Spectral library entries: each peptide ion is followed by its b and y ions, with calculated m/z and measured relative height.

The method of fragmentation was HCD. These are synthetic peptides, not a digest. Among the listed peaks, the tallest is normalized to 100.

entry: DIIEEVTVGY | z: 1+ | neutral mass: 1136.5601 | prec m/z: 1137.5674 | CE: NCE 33
mz  INTENSITY  Ion
182.081  2  y1
229.118  75  b2
239.103  5  y2
338.171  3  y3
342.202  78  b3
439.219  5  y4
471.245  100  b4
600.288  72  b5
699.356  11  b6
800.404  7  b7
899.472  1  b8

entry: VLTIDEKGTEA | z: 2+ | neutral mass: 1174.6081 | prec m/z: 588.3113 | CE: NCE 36
mz  INTENSITY  Ion
213.160  100  b2
219.098  4  y2
314.207  29  b3
431.711  3  y8^2
505.262  62  y5
634.304  42  y6
749.331  98  y7
862.415  36  y8
963.463  61  y9
1076.547  8  y10

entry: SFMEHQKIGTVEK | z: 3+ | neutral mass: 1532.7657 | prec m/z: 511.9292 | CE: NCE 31
mz  INTENSITY  Ion
147.113  22  y1
235.108  20  b2
276.155  6  y2
375.224  4  y3
476.271  2  y4
501.247  3  b8^2
520.298  27  y9^2
533.293  15  y5
580.282  2  b10^2
584.820  11  y10^2
629.816  2  b11^2
646.377  8  y6
650.340  100  y11^2
694.337  4  b12^2
723.874  10  y12^2
774.472  3  y7
888.403  2  b7
902.531  4  y8

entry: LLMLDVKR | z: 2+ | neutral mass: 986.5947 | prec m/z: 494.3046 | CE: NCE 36
mz  INTENSITY  Ion
175.119  33  y1
227.175  37  b2
259.158  1  y4^2
303.214  5  y2
315.700  4  y5^2
358.216  2  b3
381.221  11  y6^2
402.282  31  y3
437.763  4  y7^2
517.309  36  y4
630.393  55  y5
761.434  100  y6
874.518  20  y7

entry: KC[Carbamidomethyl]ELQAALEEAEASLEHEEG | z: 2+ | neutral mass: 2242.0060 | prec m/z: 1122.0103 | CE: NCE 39
mz  INTENSITY  Ion
289.133  32  b2
334.124  5  y3
418.175  18  b3
471.183  100  y4
531.260  18  b4
586.784  5  b10^2
600.226  27  y5
622.303  6  b11^2
659.318  16  b5
730.355  24  b6
800.342  16  y7
801.392  25  b7
871.379  10  y8
914.476  16  b8
1000.422  4  y9
1043.519  7  b9
1243.599  4  b11
1442.628  5  y13

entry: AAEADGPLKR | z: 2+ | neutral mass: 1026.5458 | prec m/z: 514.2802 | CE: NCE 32
mz  INTENSITY  Ion
143.081  53  b2
175.119  89  y1
272.124  31  b3
285.690  21  y5^2
378.722  20  y7^2
443.243  48  y8^2
478.762  36  y9^2
513.351  20  y4
570.372  90  y5
685.399  100  y6
756.436  67  y7
853.441  55  b9
885.479  44  y8

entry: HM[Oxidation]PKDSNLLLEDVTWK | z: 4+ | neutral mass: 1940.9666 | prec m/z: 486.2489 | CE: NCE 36
mz  INTENSITY  Ion
147.113  82  y1
285.102  100  b2
333.192  88  y2
413.679  24  b7^2
434.240  81  y3
470.221  34  b8^2
526.763  8  b9^2
533.308  38  y4
625.276  18  b5
648.335  56  y5
777.378  57  y6
826.351  8  b7
890.462  56  y7

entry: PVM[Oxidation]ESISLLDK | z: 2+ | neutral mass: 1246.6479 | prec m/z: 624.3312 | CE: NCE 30
mz  INTENSITY  Ion
147.113  52  y1
197.128  100  b2
262.140  54  y2
344.164  47  b3
375.224  22  y3
473.206  19  b4
488.308  11  y4
526.271  24  y9^2
560.238  14  b5
575.340  27  y5
575.805  31  y10^2
673.323  7  b6
688.424  11  y6
760.355  8  b7
775.456  31  y7
873.439  7  b8
904.499  40  y8
986.523  6  b9
1051.534  80  y9
1101.550  5  b10
1150.602  24  y10

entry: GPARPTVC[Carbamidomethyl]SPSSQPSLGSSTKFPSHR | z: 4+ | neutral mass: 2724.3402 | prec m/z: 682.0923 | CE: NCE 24
mz  INTENSITY  Ion
155.081  2  b2
175.119  4  y1
226.119  2  b3
340.198  7  b7^2
406.219  3  y11^3
420.213  17  b8^2
463.729  29  b9^2
467.581  8  y13^3
496.263  4  y4
512.256  5  b10^2
555.772  8  b11^2
580.320  2  b6
599.288  6  b12^2
600.639  44  y17^3
629.650  12  y18^3
643.331  3  y5
652.341  3  y12^2
663.317  18  b13^2
679.389  15  b7
682.994  100  y19^3
700.868  73  y13^2
764.897  8  y14^2
808.413  20  y15^2
834.084  5  y23^3
839.419  15  b8
840.412  6  b17^2
851.929  19  y16^2
900.455  61  y17^2
926.451  31  b9
927.444  17  b19^2
943.971  17  y18^2
1023.987  4  y19^2

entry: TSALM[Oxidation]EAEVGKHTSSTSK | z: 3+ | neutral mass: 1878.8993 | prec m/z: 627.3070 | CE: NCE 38
mz  INTENSITY  Ion
147.113  41  y1
189.087  60  b2
234.145  45  y2
260.124  41  b3
335.193  20  y3
373.208  6  b4
374.185  20  y7^2
422.225  23  y4
438.233  5  y8^2
466.743  15  y9^2
509.257  48  y5
516.278  32  y10^2
580.799  5  y11^2
610.304  70  y6
616.318  43  y12^2
680.839  38  y13^2
686.332  6  b13^2
747.363  90  y7
754.357  57  y14^2
810.898  6  y15^2
846.417  4  y16^2
875.458  20  y8
932.480  100  y9
1031.548  47  y10
1160.591  28  y11
1231.628  17  y12
1360.670  13  y13

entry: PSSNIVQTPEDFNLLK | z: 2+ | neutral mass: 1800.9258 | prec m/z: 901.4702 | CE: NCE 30
mz  INTENSITY  Ion
147.113  19  y1
185.092  25  b2
260.197  14  y2
272.124  15  b3
386.167  82  b4
487.324  11  y4
499.251  92  b5
598.320  40  b6
634.392  20  y5
726.378  18  b7
749.419  10  y6
809.428  12  y14^2
827.426  22  b8
975.515  100  y8
1076.562  68  y9
1204.621  53  y10
1303.689  77  y11
1416.773  10  y12

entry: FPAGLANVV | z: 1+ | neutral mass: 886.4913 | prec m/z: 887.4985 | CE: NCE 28
mz  INTENSITY  Ion
217.155  1  y2
245.128  11  b2
316.166  8  b3
331.198  3  y3
373.187  16  b4
402.235  3  y4
486.271  47  b5
515.319  2  y5
557.308  67  b6
572.340  7  y6
671.351  63  b7
740.430  22  y8
770.420  100  b8

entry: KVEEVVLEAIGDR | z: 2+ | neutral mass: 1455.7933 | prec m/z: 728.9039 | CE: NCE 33
mz  INTENSITY  Ion
175.119  84  y1
228.171  34  b2
290.146  4  y2
347.167  26  y3
357.213  24  b3
387.211  1  y7^2
460.251  16  y4
463.763  1  b8^2
486.256  16  b4
531.289  58  y5
584.335  1  b11^2
585.324  24  b5
660.331  48  y6
684.393  14  b6
773.415  80  y7
797.477  5  b7
872.484  100  y8
926.519  4  b8
971.552  51  y9
997.556  4  b9
1100.595  41  y10
1110.641  2  b10
1229.637  64  y11
1328.706  5  y12

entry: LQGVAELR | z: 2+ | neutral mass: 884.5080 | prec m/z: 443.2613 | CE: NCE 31
mz  INTENSITY  Ion
175.119  8  y1
242.150  17  b2
244.645  1  y4^2
288.203  21  y2
294.179  1  y5^2
299.171  6  b3
386.719  1  y7^2
398.240  1  b4
417.246  6  y3
488.283  19  y4
587.351  7  y5
598.320  1  b6
644.373  100  y6
772.431  9  y7